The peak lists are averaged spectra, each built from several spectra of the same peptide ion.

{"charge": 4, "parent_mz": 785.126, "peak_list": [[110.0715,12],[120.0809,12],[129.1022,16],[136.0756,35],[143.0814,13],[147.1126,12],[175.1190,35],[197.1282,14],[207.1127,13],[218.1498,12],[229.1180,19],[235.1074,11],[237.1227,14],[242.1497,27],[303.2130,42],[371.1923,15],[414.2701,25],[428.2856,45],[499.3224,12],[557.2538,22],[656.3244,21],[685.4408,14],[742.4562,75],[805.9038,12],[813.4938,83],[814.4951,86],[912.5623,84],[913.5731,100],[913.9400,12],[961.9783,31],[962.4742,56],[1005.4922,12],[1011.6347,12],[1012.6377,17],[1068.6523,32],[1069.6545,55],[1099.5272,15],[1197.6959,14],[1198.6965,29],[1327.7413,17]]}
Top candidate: YTFDGETVTLSPSQ(deam)GVNQLHGGPEGFDKR - speculative, 30% / YTFDGETVTLSPSQGVN(deam)QLHGGPEGFDKR - speculative, 25%
Same sequence; the site is what is uncertain.
Assignments, assuming the first: 175.1190: y1+ | 303.2130: y2+ | 962.4742: y9+ | 1099.5272: y10+ | 805.9038: y15++ | 913.9400: y17++ | 237.1227: a2+ | 110.0715: H immonium | 120.0809: F immonium | 136.0756: Y immonium

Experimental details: The sample derives from Escherichia coli. Fragmentation type: HCD.